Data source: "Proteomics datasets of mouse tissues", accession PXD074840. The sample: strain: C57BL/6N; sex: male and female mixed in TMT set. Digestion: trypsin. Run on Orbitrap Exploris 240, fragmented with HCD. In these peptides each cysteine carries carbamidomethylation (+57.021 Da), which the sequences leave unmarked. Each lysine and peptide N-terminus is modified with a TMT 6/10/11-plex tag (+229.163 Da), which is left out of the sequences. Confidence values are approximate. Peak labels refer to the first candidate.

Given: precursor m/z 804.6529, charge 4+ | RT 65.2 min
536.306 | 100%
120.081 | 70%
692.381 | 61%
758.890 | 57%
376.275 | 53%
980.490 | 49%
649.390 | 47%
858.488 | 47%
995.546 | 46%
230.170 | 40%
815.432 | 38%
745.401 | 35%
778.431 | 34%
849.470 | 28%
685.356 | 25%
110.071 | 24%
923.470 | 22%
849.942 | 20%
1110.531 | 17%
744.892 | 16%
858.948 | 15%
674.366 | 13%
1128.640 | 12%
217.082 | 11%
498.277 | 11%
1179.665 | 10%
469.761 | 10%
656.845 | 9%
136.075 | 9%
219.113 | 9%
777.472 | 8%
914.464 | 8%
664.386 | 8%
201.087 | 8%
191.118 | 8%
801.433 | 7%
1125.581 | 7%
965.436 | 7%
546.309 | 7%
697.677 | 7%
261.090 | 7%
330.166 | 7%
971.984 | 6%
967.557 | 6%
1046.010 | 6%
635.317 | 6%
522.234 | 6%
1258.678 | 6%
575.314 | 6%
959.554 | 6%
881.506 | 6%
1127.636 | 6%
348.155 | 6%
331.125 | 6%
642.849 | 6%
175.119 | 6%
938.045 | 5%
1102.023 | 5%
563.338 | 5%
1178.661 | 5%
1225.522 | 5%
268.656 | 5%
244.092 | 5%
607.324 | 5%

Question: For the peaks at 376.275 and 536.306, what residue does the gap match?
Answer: The spacing of 160.031 matches cysteine (C) with carbamidomethylation, whose residue mass is 160.031.

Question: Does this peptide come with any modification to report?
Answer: Nope.

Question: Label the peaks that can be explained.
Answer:
- y1, 376.275
- y2, 536.306
- y2++, 268.656
- y3, 649.390
- y4, 778.431
- y5, 849.470
- y7, 1125.581
- b4, 546.309
- b5, 674.366
- b6, 745.401
- b7, 858.488
- b8, 995.546
- b8++, 498.277
- b10++, 575.314
- b11++, 656.845
- b12++, 685.356
- b13++, 758.890
- b14++, 815.432
- b15++, 858.948
- b16++, 923.470
- b17++, 980.490
- b18++, 1046.010
- b19++, 1110.531
- b15-H2O++, 849.942
- b17-NH3++, 971.984
- b19-NH3++, 1102.023
- a8, 967.557
- int(FA-CO), 191.118
- int(AE), 201.087
- int(SE), 217.082
- int(FA), 219.113
- int(EN), 244.092
- int(ME), 261.090
- int(LSE), 330.166
- int(SEN), 331.125
- int(EFA), 348.155
- int(PGYGF), 522.234
- int(PGYGFL), 635.317
- immonium H, 110.071
- immonium F, 120.081
- immonium Y, 136.075
- intact tag, 230.170

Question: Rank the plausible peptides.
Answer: SSAAQAIHPGYGFLSENMEFAELCK
P(correct): 99%
Next best: none

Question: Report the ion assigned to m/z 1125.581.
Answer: At m/z 1125.581: y7, corresponding to the last 7 residues (EFAELCK), charge 1+.

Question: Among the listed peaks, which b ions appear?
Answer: b4, b5, b6, b7, b8, b10, b11, b12, b13, b14, b15, b16, b17, b18 and b19.